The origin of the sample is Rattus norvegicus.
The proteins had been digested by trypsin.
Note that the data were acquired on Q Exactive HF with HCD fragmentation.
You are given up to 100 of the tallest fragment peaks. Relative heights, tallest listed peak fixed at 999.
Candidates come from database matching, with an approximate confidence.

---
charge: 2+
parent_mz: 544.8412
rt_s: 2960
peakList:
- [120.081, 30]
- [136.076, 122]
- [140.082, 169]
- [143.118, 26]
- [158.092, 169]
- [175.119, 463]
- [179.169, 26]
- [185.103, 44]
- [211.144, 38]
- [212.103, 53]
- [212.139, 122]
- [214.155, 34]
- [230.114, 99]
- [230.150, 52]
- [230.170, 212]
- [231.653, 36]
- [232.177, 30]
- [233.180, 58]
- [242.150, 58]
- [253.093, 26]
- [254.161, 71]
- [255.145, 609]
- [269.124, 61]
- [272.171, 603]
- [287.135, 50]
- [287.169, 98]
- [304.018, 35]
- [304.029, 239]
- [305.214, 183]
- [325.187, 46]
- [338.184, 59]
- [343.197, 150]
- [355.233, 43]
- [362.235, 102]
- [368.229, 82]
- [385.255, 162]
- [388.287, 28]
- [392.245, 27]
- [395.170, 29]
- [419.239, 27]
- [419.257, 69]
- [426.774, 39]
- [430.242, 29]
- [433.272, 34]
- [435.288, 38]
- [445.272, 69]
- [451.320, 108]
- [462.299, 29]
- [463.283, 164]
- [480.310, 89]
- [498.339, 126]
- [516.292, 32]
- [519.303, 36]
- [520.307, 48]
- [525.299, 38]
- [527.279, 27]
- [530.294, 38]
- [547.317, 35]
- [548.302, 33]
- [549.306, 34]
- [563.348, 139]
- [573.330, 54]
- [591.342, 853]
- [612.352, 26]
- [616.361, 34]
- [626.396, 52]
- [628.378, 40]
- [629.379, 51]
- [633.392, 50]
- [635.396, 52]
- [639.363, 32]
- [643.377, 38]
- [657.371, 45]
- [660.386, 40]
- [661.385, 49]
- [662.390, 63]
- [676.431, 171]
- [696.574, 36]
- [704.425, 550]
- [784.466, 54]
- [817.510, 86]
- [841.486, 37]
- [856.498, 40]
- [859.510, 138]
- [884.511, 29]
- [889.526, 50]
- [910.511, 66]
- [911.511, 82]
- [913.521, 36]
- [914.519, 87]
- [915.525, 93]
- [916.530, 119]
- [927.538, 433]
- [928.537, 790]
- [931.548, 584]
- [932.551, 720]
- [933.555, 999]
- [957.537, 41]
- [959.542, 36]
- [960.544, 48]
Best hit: [+304.2071]-GTQLLPR
Match confidence: 99%
Modifications: a TMTpro tag on the N-terminus
Monoisotopic mass: 1087.6674 Da
Taxon: Rattus norvegicus
Neutral mass: 1087.668 Da
Explained peaks: 158.09 [y1-17]; 175.12 [y1]; 254.16 [y2-18]; 255.15 [y2-17]; 272.17 [y2]; 305.21 [intact tag]; 325.19 [internal TQL-18]; 343.20 [internal TQL]; 355.23 [internal QLL]; 362.24 [b1]; 368.23 [y3-17]; 385.26 [y3]; 435.29 [a2]; 445.27 [b2-18]; 463.28 [b2]; 498.34 [y4]; 563.35 [a3]; 573.33 [b3-18]; 591.34 [b3]; 626.40 [y5]; 676.43 [a4]; 704.43 [b4]; 817.51 [b5]